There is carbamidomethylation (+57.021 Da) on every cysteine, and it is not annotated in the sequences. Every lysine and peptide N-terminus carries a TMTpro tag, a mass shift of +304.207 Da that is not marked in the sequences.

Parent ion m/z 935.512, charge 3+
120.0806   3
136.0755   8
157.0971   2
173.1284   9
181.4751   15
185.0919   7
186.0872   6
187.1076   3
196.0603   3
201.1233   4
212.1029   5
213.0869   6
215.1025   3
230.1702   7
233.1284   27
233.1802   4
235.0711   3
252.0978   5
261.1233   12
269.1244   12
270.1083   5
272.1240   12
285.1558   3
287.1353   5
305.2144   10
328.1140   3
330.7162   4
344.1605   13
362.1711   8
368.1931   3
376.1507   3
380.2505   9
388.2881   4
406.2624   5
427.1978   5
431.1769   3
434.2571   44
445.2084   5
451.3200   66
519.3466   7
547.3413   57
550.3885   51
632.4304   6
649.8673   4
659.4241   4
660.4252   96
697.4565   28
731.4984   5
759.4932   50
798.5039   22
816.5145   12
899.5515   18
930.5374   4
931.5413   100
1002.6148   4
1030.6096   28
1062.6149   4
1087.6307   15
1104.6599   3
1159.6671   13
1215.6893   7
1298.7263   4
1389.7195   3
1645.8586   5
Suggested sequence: EILVGDVGQTVDDPYTTFVK (high, 99%)
Molecular formula: C115[13C]14H204N24[15N]4O40
Calculated monoisotopic mass: 2803.5141 Da
Explained intensity: 90%
Backbone bonds with an ion: 17 of 19
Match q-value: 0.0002
From protein: Cofilin-1 (Cfl1, P18760)
Protein positions: 54-73
Protein's organism: Mus musculus
Fragment assignments: 120.0806 immonium F, 136.0755 immonium Y, 157.0971 internal-VG, 173.1284 internal-TV-CO, 185.0919 internal-DP-CO, 186.0872 internal-GQ, 187.1076 internal-DV-CO, 201.1233 internal-TV, 213.0869 internal-DP, 215.1025 internal-DV, 233.1284 internal-PY-CO, 261.1233 internal-PY, 269.1244 internal-GQT-H2O, 272.1240 internal-VGD, 285.1558 internal-VGQ, 287.1353 internal-GQT, 305.2144 intact tag, 328.1140 internal-DDP, 344.1605 internal-PYT-H2O, 362.1711 internal-PYT, 376.1507 internal-DPY, 406.2624 a1, 431.1769 internal-TVDD, 434.2571 b1, 451.3200 y1, 519.3466 a2, 547.3413 b2, 550.3885 y2, 632.4304 a3, 660.4252 b3, 697.4565 y3, 731.4984 a4, 759.4932 b4, 798.5039 y4, 816.5145 b5, 899.5515 y5, 931.5413 b6, 1002.6148 a7, 1030.6096 b7, 1062.6149 y6, 1087.6307 b8, 1159.6671 y7, 1215.6893 b9, 1298.7263 b10-H2O, 1389.7195 y9, 1645.8586 b13

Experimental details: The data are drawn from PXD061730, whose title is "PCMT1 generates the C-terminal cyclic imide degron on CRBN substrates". Species in the dataset: Homo sapiens and Mus musculus. Sample conditions: run type: fraction series; material: hippocampus; tmt channels: wild type and Crbn knockout mice (4 each); fraction: 4. Proteins were proteolysed with trypsin. How were the spectra acquired? On Orbitrap Eclipse, using HCD.